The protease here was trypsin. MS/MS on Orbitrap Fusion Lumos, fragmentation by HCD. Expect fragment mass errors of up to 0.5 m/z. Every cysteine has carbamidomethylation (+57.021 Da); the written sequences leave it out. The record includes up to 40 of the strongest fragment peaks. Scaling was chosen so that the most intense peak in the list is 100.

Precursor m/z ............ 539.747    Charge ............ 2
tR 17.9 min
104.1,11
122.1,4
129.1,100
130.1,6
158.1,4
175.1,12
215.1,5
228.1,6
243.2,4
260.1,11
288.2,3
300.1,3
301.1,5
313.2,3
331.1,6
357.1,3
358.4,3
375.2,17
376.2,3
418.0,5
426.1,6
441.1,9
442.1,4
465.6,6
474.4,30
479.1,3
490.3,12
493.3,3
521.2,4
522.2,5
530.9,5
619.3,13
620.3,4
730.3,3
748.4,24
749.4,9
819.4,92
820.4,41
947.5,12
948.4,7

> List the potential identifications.
MKAEEDAER
Probability correct: 0.99

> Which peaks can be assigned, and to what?
819.4 = y7+; 820.4 = y7+ iso1; 474.4 = y8++; 748.4 = y6+; 375.2 = y3+; 619.3 = y5+; 175.1 = y1+; 490.3 = y4+; 947.5 = y8+; 260.1 = b2+; 749.4 = y6+ iso1; 948.4 = y8+ iso1; 331.1 = b3+; 530.9 = parent-H2O++; 243.2 = b2-NH3+; 620.3 = y5+ iso1; 158.1 = y1-NH3+; 357.1 = y3-H2O+; 376.2 = y3+ iso1; 730.3 = y6-H2O+; 313.2 = b3-H2O+

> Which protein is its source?
DUF7759 domain-containing protein (Tb04.3M17.610, Q584J4), residues 968 to 976.

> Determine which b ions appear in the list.
b2 and b3.

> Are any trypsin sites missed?
1, namely after K2.